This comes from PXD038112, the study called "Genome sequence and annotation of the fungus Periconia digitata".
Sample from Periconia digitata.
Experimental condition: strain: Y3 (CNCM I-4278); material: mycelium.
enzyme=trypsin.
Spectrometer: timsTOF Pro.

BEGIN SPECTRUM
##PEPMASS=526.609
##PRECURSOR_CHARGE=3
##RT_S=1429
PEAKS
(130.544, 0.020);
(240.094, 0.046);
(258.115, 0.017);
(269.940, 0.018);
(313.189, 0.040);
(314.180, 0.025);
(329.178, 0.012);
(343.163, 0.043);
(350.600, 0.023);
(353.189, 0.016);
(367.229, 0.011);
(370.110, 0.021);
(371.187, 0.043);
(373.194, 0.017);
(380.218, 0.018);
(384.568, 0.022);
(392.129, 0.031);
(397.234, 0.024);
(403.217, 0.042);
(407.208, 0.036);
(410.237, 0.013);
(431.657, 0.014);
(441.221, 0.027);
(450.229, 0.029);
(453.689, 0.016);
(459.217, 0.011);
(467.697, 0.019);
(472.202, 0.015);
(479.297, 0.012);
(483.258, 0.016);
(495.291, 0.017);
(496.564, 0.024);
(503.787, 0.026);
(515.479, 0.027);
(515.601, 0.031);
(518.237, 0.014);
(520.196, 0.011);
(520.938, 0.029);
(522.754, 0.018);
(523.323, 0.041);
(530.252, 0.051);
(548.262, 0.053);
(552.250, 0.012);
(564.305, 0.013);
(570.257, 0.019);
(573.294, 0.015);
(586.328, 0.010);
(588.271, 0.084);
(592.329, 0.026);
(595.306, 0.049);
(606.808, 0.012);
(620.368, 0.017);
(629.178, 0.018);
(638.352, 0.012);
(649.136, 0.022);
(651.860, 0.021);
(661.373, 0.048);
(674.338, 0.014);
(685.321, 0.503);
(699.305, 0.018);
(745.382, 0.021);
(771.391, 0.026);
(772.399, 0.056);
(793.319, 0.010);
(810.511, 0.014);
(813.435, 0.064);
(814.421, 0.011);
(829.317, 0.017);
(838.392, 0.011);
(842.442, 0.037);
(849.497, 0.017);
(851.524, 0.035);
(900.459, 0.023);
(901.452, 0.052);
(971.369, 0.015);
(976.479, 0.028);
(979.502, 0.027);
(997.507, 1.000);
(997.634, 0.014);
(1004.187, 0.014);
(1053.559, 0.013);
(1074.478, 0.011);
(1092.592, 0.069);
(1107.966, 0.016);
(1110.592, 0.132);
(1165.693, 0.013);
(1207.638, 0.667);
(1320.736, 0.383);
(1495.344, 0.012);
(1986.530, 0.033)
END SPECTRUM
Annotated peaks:
588.271,y5
685.321,y6
343.163,y6++
813.435,y7
407.208,y7++
900.459,y8
997.507,y9
1110.592,y10
1207.638,y11
403.217,y11+++
1320.736,y12
371.187,b3
570.257,y5-H2O
979.502,y9-H2O
1092.592,y10-H2O
651.860,y12-H2O++
240.094,b2-H2O
353.189,b3-H2O
450.229,b4-H2O
564.305,b5-NH3
520.938,precursor-NH3+++
410.237,int. PSKP
523.323,int. PLPSK
Candidate: EQLPLPSKPPYTAH
Confidence: 99%
Mods: none
Formula: C73H112N18O21
Calculated mass: 1576.8249 Da
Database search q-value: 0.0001
Species: Periconia digitata
Order taken from the database: E1-Q2, P10-H14